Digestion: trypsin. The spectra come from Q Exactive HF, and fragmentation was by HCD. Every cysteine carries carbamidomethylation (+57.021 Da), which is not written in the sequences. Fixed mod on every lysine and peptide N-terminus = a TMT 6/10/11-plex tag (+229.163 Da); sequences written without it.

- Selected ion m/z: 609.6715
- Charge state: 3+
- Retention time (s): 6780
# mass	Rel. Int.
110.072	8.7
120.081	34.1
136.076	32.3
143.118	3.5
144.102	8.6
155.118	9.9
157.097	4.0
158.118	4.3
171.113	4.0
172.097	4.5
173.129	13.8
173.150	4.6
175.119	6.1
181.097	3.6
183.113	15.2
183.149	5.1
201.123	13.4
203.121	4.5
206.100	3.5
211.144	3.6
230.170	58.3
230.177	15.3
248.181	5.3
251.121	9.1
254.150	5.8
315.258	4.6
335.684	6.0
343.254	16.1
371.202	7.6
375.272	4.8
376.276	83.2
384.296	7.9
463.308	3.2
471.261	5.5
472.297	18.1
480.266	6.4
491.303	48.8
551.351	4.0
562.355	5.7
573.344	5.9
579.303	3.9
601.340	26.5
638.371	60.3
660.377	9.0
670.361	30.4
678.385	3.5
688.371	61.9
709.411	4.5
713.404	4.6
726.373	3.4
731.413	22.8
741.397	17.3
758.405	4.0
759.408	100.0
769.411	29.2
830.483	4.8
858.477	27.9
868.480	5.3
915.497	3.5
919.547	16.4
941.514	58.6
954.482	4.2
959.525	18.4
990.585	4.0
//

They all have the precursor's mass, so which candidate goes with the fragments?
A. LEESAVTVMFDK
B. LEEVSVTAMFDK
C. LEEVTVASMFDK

The answer is A, LEESAVTVMFDK. How many b and y ions does each candidate match? 12 for A, 9 for B and 7 for C.

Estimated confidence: confident, 99%
Fragment assignments:
y1 376.276
y2 491.303
y3 638.371
y4 769.411
y5 868.480
b1 343.254
b2 472.297
b3 601.340
b4 688.371
b5 759.408
b6 858.477
b7 959.525
b4-H2O 670.361
b5-H2O 741.397
b7-H2O 941.514
a1 315.258
a3 573.344
a4 660.377
a5 731.413
a6 830.483
int(AV-CO) 143.118
int(AV) 171.113
int(VT-CO) 173.129
int(VT-H2O) 183.113
int(VT) 201.123
Imm-F 120.081
tag ion 230.170